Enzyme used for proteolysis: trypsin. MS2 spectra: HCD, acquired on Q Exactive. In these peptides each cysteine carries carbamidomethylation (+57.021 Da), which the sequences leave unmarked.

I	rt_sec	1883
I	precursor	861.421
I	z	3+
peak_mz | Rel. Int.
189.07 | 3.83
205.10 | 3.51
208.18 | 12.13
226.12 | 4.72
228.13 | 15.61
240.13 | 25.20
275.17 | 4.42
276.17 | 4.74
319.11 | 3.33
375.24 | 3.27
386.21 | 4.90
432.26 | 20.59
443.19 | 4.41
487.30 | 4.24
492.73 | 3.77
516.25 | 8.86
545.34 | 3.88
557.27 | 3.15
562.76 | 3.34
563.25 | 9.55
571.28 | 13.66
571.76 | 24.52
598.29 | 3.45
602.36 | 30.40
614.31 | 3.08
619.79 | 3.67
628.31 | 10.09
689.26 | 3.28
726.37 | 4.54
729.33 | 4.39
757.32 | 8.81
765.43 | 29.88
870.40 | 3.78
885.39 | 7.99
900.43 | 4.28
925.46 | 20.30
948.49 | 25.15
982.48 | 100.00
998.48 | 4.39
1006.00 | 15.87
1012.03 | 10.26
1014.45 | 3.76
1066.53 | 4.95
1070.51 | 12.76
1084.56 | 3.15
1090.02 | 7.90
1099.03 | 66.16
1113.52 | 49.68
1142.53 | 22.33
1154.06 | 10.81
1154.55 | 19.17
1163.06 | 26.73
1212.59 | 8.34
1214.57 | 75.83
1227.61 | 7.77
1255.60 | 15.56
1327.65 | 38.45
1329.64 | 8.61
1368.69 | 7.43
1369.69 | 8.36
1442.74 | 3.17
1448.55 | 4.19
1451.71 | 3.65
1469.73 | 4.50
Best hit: ASVQGEDGRNQILTMGCYGIGVTR - near certain
Modifications: only the fixed ones
Monoisotopic mass: 2581.2377 Da
Share of listed intensity explained: 85%
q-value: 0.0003
Order not shown by the fragments: A1-S2, G8-R9, T23-R24
Matched peaks: 276.17 is y2 +TR, 375.24 is y3 +V, 432.26 is y4 +G, 545.34 is y5 +I, 602.36 is y6 +G, 765.43 is y7 +Y, 925.46 is y8 +C, 982.48 is y9 +G, 1113.52 is y10 +M, 557.27 is y10^2, 1214.57 is y11 +T, 1327.65 is y12 +L, 948.49 is y17^2, 1006.00 is y18^2 +D, 1070.51 is y19^2 +E, 1099.03 is y20^2 +G, 1163.06 is y21^2 +Q, 1212.59 is y22^2 +V, 386.21 is b4, 900.43 is b9, 1014.45 is b10 +N, 1142.53 is b11 +Q, 571.76 is b11^2, 1255.60 is b12 +I, 628.31 is b12^2, 1368.69 is b13 +L, 1469.73 is b14 +T, 1154.06 is b22^2, 1090.02 is y20-18^2, 1154.55 is y21-17^2, 240.13 is b3-18, 562.76 is b11-18^2, 563.25 is b11-17^2, 619.79 is b12-17^2, 1451.71 is b14-18, 726.37 is b14-18^2, 1227.61 is a12, 189.07 is internal-MG, 228.13 is internal-VQ, 1369.69 is b13 isotope